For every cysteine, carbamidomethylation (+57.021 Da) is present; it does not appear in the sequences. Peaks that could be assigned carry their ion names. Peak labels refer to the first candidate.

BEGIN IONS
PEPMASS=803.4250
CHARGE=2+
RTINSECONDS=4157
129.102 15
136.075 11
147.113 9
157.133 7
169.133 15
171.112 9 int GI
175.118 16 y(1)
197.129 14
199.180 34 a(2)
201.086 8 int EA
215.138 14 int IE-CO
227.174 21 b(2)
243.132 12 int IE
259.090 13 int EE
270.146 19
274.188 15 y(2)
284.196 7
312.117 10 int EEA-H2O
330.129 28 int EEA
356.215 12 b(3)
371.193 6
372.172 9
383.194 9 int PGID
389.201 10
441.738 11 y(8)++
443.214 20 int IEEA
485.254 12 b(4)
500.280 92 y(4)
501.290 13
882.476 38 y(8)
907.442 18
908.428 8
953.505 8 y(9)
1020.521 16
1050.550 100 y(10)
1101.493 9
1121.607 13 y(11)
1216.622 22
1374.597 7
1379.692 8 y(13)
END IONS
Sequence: IIEEAPAPGIDPEVR [99%]
Chemical formula: C71H116N18O24; Precursor mass error: -3.4 ppm; Source protein: Methylcrotonoyl-CoA carboxylase subunit alpha, mitochondrial (Mccc1, Q5I0C3); Residues: 281-295; Order not fixed by the main ion series: P8-D11, P12-E13

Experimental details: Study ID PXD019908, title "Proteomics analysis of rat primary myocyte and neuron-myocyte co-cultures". Taxonomy: Rattus norvegicus. The sample was digested using trypsin. Measurements were performed with Q Exactive as the instrument.